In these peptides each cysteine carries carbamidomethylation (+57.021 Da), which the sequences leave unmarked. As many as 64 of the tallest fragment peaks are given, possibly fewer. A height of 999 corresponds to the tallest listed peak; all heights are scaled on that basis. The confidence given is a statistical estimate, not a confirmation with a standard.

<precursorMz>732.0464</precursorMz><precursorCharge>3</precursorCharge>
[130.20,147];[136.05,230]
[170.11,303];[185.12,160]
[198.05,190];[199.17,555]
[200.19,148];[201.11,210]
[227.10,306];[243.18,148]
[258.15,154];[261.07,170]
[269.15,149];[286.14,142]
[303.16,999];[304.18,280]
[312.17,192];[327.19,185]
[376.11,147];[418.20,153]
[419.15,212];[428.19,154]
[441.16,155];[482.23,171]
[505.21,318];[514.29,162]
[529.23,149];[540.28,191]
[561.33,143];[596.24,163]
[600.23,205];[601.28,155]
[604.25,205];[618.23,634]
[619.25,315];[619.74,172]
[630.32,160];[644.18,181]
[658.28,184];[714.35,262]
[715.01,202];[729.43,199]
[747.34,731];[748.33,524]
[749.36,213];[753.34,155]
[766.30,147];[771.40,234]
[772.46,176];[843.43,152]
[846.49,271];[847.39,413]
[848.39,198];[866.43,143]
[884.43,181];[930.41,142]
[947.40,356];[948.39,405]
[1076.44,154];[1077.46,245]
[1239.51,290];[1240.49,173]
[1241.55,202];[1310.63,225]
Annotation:
m/z 303.16: y2
m/z 418.20: y3
m/z 505.21: y4
m/z 618.23: y5
m/z 747.34: y6
m/z 846.49: y7
m/z 947.40: y8
m/z 1076.44: y9
m/z 1239.51: y10
m/z 1310.63: y11
m/z 227.10: b2
m/z 771.40: b8
m/z 884.43: b9
m/z 286.14: y2-17
m/z 930.41: y8-17
m/z 482.23: b5-18
m/z 753.34: b8-18
m/z 866.43: b9-18
m/z 199.17: a2
m/z 136.05: imm Y
m/z 619.25: y5 isotope
m/z 1240.49: y10 isotope
Rank 1: LIESGVTAIAYETVELSDQR
ID confidence: 0.99
Formula: C95H156N24O35
Monoisotopic mass: 2193.1165 Da
Error: +0.4 ppm
Share of listed intensity explained: 45%
Cleavages seen: 12 of 19
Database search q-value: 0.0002
Source protein: Alanine dehydrogenase (Tery_3174, Q10ZM3)
Protein positions: 106-125
Taxon: Trichodesmium erythraeum
Stretches of unproven order: E3-A8, Q19-R20

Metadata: Taxonomy: Trichodesmium erythraeum IMS101. Sample details: strain: IMS101. The digestion used trypsin. Acquisition instrument: Orbitrap Fusion. Fragment masses are of low resolution, good to about 0.5 m/z.